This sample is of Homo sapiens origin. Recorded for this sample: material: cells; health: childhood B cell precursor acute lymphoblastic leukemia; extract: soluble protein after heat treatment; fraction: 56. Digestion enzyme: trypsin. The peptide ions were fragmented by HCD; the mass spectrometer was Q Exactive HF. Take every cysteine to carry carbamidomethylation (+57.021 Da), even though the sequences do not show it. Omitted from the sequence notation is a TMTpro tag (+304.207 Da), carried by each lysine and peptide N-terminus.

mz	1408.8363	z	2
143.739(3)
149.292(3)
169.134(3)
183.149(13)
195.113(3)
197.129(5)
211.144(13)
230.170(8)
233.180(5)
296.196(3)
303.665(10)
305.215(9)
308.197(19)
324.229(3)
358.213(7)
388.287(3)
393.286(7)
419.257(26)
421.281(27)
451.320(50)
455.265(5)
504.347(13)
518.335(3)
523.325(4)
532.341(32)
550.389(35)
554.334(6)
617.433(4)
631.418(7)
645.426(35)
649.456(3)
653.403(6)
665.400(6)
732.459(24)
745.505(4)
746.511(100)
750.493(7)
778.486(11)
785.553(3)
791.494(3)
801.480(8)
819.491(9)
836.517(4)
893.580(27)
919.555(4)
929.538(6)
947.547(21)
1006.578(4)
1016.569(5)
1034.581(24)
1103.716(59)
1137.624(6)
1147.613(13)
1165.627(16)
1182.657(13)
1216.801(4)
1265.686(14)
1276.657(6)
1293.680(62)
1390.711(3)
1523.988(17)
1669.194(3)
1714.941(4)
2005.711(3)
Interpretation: NILSSQSMQPPIIPLFPVVK
How sure: 99%
Modifications: only the fixed ones | Molecular formula: C119[13C]14H220N26[15N]4O33S | Monoisotopic mass: 2815.6531 Da | Mass error: +1.8 ppm | Explained intensity: 88% | Bonds covered: 16 of 19 | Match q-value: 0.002 | From protein: Rap guanine nucleotide exchange factor 6 (RAPGEF6, Q8TEU7) | Organism: Homo sapiens | Neutral mass: 2815.658 Da | Residues the ladder does not order: P10-I12, P14-L15
Assignments: y1 (451.32), y2 (550.39), y3 (649.46), y4 (746.51), y5 (893.58), y7 (1103.72), y8 (1216.80), y11 (1523.99), b1 (419.26), b2 (532.34), b3 (645.43), b4 (732.46), b5 (819.49), b6 (947.55), b7 (1034.58), b8 (1165.63), b9 (1293.68), b5-H2O (801.48), b6-H2O (929.54), b7-H2O (1016.57), b8-H2O (1147.61), b9-NH3 (1276.66), a2 (504.35), a3 (617.43), a5 (791.49), a6 (919.56), a8 (1137.62), a9 (1265.69), int(PV-CO) (169.13), int(PI-CO) (183.15), int(PP) (195.11), int(PV) (197.13), int(PI) (211.14), int(PVV) (296.20), int(PPI) (308.20), int(PII) (324.23), int(PLF) (358.21), int(PPII) (421.28), int(PLFP) (455.27), int(PPIIP) (518.34), int(PLFPV) (554.33), int(PPIIPL) (631.42), int(PLFPVV) (653.40), cleaved tag (305.22)